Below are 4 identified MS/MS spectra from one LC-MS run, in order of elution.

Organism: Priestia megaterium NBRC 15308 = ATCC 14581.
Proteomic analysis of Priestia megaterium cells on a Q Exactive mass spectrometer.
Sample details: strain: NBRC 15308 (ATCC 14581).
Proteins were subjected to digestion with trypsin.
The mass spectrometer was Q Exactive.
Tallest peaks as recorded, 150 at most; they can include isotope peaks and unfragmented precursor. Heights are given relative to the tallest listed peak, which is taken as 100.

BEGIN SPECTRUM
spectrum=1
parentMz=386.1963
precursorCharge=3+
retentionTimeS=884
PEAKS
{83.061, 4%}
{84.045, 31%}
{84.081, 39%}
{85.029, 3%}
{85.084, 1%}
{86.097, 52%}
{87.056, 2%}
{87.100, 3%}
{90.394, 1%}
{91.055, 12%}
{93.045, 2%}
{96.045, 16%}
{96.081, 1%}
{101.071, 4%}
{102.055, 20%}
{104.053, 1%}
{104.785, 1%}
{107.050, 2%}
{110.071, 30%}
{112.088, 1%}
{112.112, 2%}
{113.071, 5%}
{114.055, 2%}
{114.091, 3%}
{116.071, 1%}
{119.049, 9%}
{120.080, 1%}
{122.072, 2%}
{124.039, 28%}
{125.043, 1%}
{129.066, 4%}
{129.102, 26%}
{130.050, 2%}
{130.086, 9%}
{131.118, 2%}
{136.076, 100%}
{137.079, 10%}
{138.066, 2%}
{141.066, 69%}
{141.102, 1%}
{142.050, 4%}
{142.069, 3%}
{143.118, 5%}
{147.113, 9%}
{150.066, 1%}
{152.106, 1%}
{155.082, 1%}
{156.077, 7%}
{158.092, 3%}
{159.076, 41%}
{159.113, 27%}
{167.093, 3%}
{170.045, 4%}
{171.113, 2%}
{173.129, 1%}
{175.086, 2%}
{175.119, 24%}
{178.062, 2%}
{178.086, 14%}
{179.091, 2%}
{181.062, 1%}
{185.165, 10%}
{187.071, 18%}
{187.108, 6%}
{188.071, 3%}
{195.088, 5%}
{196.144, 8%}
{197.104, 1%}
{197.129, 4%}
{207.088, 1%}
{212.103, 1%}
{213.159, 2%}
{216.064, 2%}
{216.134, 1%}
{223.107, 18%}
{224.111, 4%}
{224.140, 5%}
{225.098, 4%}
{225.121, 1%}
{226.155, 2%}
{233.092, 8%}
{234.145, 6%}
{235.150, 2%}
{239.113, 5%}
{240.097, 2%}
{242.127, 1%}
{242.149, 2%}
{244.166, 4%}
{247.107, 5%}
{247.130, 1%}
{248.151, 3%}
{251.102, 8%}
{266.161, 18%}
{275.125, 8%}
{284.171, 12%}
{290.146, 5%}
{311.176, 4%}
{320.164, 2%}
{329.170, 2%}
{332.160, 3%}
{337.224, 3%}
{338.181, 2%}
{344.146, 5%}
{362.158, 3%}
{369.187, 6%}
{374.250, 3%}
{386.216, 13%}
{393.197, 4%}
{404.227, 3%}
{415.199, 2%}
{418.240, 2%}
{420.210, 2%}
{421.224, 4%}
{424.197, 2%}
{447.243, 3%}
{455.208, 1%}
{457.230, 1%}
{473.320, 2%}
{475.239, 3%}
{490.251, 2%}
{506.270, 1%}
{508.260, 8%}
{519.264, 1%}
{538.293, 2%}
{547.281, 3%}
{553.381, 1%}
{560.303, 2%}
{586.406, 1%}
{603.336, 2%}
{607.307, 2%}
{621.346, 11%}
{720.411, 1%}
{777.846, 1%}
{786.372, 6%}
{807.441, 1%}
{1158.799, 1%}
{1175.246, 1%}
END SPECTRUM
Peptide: GEYSVLSHHK (99%)
Error: -0.2 ppm
Bond coverage: 7 of 9
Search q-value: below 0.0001
Source protein: Isoleucine--tRNA ligase (ileS, A0A0B6AVD3)
Fragment matches:
- immonium E-H2O, 84.045
- immonium K-NH3, 84.081
- immonium K-NH3 13C, 85.084
- immonium L/I, 86.097
- immonium L/I 13C, 87.100
- immonium E, 102.055
- immonium H, 110.071
- y1-H2O, 129.102
- y1-NH3, 130.086
- immonium Y, 136.076
- immonium Y 13C, 137.079
- y1, 147.113
- a2, 159.076
- b2, 187.071
- y2-H2O, 266.161
- y2, 284.171
- y5^2+, 311.176
- LSH internal, 338.181
- SHH-H2O internal, 344.146
- SHH internal, 362.158
- y7^2+, 404.227
- LSHH internal, 475.239
- y4-H2O, 490.251
- y4, 508.260
- y5-H2O, 603.336
- y5, 621.346
- y6, 720.411
- y7, 807.441

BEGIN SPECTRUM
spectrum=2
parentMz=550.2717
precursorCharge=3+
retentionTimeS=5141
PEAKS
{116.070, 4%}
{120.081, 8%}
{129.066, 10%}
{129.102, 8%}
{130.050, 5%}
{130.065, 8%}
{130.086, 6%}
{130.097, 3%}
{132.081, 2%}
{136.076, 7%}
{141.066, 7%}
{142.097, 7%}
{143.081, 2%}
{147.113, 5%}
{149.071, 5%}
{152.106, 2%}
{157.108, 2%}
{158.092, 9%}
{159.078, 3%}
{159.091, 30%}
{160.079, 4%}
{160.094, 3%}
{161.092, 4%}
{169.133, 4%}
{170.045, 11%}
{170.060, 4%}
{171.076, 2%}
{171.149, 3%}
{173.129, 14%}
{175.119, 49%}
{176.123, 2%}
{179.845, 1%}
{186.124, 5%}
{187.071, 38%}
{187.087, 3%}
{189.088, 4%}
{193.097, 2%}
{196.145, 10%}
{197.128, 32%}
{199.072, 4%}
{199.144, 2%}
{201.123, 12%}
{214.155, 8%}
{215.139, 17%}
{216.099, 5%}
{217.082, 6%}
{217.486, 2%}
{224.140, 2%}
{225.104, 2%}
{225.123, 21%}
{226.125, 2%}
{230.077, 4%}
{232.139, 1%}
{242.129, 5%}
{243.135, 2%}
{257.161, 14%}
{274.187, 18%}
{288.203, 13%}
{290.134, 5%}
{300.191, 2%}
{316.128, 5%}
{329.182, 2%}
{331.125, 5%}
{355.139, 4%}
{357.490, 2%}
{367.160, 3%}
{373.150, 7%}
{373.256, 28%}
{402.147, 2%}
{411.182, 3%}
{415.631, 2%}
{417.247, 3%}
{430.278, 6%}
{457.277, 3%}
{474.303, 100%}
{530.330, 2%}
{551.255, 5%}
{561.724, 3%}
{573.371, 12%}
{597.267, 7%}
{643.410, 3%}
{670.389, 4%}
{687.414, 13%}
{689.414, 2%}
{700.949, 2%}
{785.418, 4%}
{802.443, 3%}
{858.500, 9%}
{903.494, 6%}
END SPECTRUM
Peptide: ELGEWMTDNVTVVR (99%)
Error: +0.4 ppm
Bond coverage: 8 of 13
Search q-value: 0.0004
Source protein: succinate dehydrogenase (sdhA, A0A0B6AK92)
Fragment matches:
- y1-H2O, 157.108
- y1-NH3, 158.092
- GE-CO internal, 159.078
- immonium W, 159.091
- immonium W 13C, 160.094
- VV-CO internal, 171.149
- VT-CO internal, 173.129
- y1, 175.119
- y1 13C, 176.123
- GE internal, 187.071
- TD-CO internal, 189.088
- TD-H2O internal, 199.072
- VV internal, 199.144
- VT internal, 201.123
- a2, 215.139
- TD internal, 217.082
- b2-H2O, 225.123
- b2-H2O 13C, 226.125
- DN internal, 230.077
- y2-NH3, 257.161
- y2, 274.187
- VTV internal, 300.191
- EW internal, 316.128
- TDN internal, 331.125
- GEW-H2O internal, 355.139
- GEW internal, 373.150
- y3, 373.256
- y4-NH3, 457.277
- y4, 474.303
- y5, 573.371
- b5-H2O, 597.267
- y6-NH3, 670.389
- y6, 687.414
- y7-NH3, 785.418
- y7, 802.443
- y8, 903.494

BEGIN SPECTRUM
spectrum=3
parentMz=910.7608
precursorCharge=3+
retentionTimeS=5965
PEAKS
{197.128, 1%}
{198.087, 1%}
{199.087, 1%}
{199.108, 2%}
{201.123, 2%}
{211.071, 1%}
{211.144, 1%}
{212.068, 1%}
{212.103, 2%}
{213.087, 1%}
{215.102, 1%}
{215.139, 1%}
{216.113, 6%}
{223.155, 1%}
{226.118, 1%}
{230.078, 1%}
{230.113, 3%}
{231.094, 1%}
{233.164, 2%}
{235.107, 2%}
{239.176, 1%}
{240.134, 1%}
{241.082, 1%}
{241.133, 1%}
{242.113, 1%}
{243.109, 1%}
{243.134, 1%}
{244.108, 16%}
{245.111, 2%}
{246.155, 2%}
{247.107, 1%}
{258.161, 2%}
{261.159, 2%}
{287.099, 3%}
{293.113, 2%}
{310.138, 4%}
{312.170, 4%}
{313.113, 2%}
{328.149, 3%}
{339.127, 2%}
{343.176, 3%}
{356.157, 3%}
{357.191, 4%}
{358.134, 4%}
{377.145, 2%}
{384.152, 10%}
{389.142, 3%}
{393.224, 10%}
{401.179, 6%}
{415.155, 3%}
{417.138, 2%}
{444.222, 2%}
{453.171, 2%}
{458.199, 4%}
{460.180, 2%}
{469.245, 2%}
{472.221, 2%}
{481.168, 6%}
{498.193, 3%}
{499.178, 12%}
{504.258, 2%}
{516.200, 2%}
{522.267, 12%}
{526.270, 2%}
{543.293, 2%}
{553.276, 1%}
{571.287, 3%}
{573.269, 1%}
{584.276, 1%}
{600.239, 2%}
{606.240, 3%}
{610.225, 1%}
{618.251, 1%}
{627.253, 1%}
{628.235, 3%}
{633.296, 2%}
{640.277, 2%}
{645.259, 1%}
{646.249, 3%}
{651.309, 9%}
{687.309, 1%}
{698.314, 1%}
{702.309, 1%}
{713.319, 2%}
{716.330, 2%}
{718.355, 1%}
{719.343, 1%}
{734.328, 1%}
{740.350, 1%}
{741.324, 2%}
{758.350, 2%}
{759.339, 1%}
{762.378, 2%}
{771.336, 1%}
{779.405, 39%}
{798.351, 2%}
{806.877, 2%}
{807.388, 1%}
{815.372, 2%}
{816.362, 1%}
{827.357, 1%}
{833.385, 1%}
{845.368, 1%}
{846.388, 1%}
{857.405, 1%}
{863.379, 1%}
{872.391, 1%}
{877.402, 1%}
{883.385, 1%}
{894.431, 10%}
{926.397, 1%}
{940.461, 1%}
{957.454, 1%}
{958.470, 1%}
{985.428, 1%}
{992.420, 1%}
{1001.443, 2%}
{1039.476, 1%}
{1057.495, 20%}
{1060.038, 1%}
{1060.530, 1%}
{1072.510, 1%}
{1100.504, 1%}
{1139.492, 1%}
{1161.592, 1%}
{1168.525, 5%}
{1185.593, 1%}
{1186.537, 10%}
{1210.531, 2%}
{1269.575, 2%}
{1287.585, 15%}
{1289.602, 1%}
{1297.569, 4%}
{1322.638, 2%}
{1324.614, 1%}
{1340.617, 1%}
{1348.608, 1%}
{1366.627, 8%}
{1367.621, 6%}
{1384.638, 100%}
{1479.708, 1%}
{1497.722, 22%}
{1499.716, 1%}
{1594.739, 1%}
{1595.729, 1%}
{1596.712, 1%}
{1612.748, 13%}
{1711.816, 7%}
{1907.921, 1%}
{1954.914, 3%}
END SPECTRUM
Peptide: TGAGNDFLGWVDLPTEYDKEEFAR (99%)
Error: -0.1 ppm
Bond coverage: 18 of 23
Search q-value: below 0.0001
Source protein: Glucose-6-phosphate isomerase (pgi, A0A0B6ARQ1)
Fragment matches:
- PT internal, 199.108
- LP internal, 211.144
- b3-H2O, 212.103
- VD internal, 215.102
- GW-CO internal, 216.113
- ND internal, 230.078
- b3, 230.113
- FL-CO internal, 233.164
- AGN internal, 243.109
- GW internal, 244.108
- GW internal 13C, 245.111
- y2, 246.155
- FL internal, 261.159
- GND internal, 287.099
- EY internal, 293.113
- PTE-H2O internal, 310.138
- PTE internal, 328.149
- GWV internal, 343.176
- LGW internal, 357.191
- AGND internal, 358.134
- NDF internal, 377.145
- b5-NH3, 384.152
- y3, 393.224
- b5, 401.179
- GWVD internal, 458.199
- b6-H2O, 498.193
- b6-NH3, 499.178
- y4-H2O, 504.258
- b6, 516.200
- y4, 522.267
- PTEYD internal, 606.240
- y5-H2O, 633.296
- b7-H2O, 645.259
- b7-NH3, 646.249
- y5, 651.309
- b8-H2O, 758.350
- y6-NH3, 762.378
- y6, 779.405
- y13^2+, 806.877
- b9-H2O, 815.372
- b9, 833.385
- y7-NH3, 877.402
- y7, 894.431
- b10-H2O, 1001.443
- y8-H2O, 1039.476
- y8, 1057.495
- y9-H2O, 1168.525
- y9, 1186.537
- y10-H2O, 1269.575
- y10, 1287.585
- y11-H2O, 1366.627
- y11-H2O 13C, 1367.621
- y11, 1384.638
- y12-H2O, 1479.708
- y12, 1497.722
- y13-H2O, 1594.739
- y13-NH3, 1595.729
- y13, 1612.748
- y14, 1711.816
- y16, 1954.914

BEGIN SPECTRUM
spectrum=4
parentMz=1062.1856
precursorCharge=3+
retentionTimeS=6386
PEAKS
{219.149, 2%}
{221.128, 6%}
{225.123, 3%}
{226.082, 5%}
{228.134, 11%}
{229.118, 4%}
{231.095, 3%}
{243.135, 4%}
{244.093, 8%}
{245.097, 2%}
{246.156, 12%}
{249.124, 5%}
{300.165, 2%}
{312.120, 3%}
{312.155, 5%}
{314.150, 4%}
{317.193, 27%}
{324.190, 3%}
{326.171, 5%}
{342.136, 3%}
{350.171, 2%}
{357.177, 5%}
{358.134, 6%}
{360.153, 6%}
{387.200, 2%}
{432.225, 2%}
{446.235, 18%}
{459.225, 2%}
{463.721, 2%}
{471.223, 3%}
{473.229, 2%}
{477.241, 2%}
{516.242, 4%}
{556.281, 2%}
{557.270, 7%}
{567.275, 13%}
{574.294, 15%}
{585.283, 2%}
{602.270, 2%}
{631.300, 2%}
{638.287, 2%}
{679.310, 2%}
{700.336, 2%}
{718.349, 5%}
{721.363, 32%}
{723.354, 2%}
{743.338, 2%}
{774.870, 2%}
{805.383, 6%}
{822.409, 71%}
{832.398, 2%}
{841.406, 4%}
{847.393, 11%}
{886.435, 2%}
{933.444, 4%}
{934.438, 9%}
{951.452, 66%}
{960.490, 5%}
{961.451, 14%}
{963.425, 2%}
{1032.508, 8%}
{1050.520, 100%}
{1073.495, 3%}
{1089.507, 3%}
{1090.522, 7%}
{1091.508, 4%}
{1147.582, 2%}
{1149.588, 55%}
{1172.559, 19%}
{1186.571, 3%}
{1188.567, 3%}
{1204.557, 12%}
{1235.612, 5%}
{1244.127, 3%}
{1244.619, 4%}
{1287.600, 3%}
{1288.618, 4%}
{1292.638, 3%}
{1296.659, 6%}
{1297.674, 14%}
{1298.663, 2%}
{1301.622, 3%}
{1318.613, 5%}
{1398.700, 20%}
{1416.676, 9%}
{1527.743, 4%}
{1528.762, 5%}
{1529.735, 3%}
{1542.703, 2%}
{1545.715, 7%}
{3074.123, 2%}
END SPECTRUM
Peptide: EVLNENPAYRTEELETFVVETFQEAAR (99%)
Error: -0.3 ppm
Bond coverage: 14 of 26
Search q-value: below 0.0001
Source protein: Ribonucleoside-diphosphate reductase subunit beta (nrdB, A0A0B6AAM6)
Fragment matches:
- TF-CO internal, 221.128
- EL-H2O internal, 225.123
- NE-H2O internal, 226.082
- LN internal, 228.134
- b2, 229.118
- TE internal, 231.095
- EL internal, 243.135
- NE internal, 244.093
- NE internal 13C, 245.097
- y2, 246.156
- TF internal, 249.124
- y3-NH3, 300.165
- y3, 317.193
- b3-H2O, 324.190
- LNE internal, 357.177
- NEN internal, 358.134
- RTE internal, 387.200
- y4, 446.235
- RTEE internal, 516.242
- y5-H2O, 556.281
- y5-NH3, 557.270
- b5-H2O, 567.275
- y5, 574.294
- b5, 585.283
- PAYRTE internal, 718.349
- y6, 721.363
- y7-NH3, 805.383
- y7, 822.409
- y8-H2O, 933.444
- y8, 951.452
- y9-H2O, 1032.508
- y9, 1050.520
- y10, 1149.588
- y11, 1296.659
- b12, 1416.676
- b13, 1545.715